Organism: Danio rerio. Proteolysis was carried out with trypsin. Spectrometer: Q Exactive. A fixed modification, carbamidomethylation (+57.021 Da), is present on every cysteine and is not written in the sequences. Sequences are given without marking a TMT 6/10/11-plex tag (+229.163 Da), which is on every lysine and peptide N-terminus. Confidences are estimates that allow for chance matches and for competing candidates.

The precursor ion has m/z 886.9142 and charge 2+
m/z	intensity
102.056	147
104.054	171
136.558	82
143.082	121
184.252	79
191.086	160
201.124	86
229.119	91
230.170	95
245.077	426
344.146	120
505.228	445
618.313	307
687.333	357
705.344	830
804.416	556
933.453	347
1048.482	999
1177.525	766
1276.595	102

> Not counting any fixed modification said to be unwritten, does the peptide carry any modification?
No modifications to list.

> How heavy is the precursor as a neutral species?
Applying (m/z − 1.00728) × 2 yields 1771.814 Da.

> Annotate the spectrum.
- 505.228: b2 +CD
- 618.313: b3 +L
- 705.344: b4 +S
- 804.416: b5 +V
- 933.453: b6 +E
- 1048.482: b7 +D
- 1177.525: b8 +E
- 1276.595: b9 +V
- 687.333: b4-H2O
- 201.124: internal-LS
- 229.119: internal-DL
- 245.077: internal-ED
- 344.146: internal-VED
- 102.056: E immonium
- 104.054: M immonium
- 230.170: cleaved tag

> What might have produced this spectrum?
CDLSVEDEVLSMF, 0.99